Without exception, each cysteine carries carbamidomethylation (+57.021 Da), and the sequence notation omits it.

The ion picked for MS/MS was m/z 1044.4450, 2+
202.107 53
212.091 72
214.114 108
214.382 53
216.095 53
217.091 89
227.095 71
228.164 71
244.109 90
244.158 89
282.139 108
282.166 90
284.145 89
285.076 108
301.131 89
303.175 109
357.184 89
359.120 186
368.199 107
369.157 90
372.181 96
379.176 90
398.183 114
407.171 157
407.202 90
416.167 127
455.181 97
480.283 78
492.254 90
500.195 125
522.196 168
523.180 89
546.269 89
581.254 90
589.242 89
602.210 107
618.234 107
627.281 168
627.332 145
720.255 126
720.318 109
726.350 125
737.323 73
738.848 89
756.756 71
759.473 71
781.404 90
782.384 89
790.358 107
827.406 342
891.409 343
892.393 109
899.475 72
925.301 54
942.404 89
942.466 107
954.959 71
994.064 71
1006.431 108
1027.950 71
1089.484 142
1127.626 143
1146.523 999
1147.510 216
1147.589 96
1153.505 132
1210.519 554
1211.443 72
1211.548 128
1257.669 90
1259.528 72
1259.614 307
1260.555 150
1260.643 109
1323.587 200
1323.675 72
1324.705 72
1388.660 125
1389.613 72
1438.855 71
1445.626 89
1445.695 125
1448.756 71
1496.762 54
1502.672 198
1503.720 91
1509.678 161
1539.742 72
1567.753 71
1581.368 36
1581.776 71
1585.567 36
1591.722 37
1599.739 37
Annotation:
359.120: internal-DGGE
379.176: a3
407.171: b3
522.196: b4
618.234: b6-H2O
627.281: y5
726.350: y6-CH4SO
790.358: y6
827.406: y7-CH4SO
891.409: y7
1006.431: y8
1146.523: y10-CH4SO
1147.510: y10-CH4SO+i
1153.505: y9
1210.519: y10
1259.614: y11-CH4SO
1323.587: y11
1388.660: y12-CH4SO
1502.672: y14-CH4SO
1509.678: y13
Putative peptide: YGWDGGEIGFDTYFSM(ox)AR [very high, 99%]
Formula: C95H126N22O30S
Theoretical neutral mass: 2086.8731 Da
Protein: 5-methyltetrahydropteroyltriglutamate--homocysteine S-methyltransferase (COLO4_28609, A0A1R3HJE1)
Protein positions: 82-99
Species: Corchorus olitorius
Neutral mass: 2086.875 Da
Order not shown by the fragments: Y1-W3, G6-E7, F14-R18

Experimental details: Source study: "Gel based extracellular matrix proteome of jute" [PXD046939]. Material from Corchorus olitorius was analysed. Sample conditions: strain: O-4; material: seedling. enzyme=trypsin. The instrument in this experiment was TripleTOF 6600.